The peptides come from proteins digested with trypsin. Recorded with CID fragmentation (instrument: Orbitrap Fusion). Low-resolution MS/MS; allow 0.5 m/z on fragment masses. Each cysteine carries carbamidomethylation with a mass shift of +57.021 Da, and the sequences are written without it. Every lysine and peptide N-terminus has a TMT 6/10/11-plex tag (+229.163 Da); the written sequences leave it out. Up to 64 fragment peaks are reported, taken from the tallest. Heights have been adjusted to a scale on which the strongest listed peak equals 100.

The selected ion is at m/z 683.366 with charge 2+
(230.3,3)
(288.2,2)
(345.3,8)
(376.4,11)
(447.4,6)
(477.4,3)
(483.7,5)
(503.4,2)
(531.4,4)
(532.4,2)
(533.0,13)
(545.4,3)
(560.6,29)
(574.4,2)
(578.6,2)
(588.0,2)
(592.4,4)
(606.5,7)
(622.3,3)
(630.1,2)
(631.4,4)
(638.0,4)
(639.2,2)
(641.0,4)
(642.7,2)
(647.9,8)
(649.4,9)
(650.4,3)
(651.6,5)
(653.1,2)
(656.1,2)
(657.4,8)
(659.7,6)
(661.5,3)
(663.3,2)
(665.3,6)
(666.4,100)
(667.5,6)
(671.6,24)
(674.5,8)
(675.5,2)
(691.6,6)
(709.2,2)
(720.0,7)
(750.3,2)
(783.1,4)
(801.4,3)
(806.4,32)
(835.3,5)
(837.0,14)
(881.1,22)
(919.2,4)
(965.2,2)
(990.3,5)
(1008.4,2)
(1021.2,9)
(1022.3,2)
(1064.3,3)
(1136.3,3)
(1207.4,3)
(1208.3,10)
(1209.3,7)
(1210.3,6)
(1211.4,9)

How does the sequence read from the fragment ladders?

The uncharged mass of the precursor at m/z 683.366 (2+) is 1364.717 Da.

y ladder from the C-terminus, baseline water + proton = 19.018:
y1 376.4: +357.4 = K(+229.16)
y2 447.4: +71.0 = A
y3 560.6: +113.2 = L/I
Gap between the last y ion and the whole peptide (MH+): 805.1 = a gap, not read here

b ladder (N-terminus first), start = proton (1.007):
b1 345.3: +344.3 = D with the terminal +229.16
b2 531.4: +186.1 = W
b3 691.6: +160.2 = C(+57.02)
b4 806.4: +114.8 = D
Between the last b ion and the whole peptide (MH+ - H2O): 541.3 = a gap, not read here

The peptide matched here is DWCDLAK; its mass is calculated as 1364.716 Da. Note that the steps do not separate L from I.

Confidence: confident, 99%
Assigned peaks:
376.4: y1+
447.4: y2+
560.6: y3+
345.3: b1+
531.4: b2+
691.6: b3+
806.4: b4+
657.4: y4-H2O+
503.4: a2+
663.3: a3+
674.5: precursor-H2O++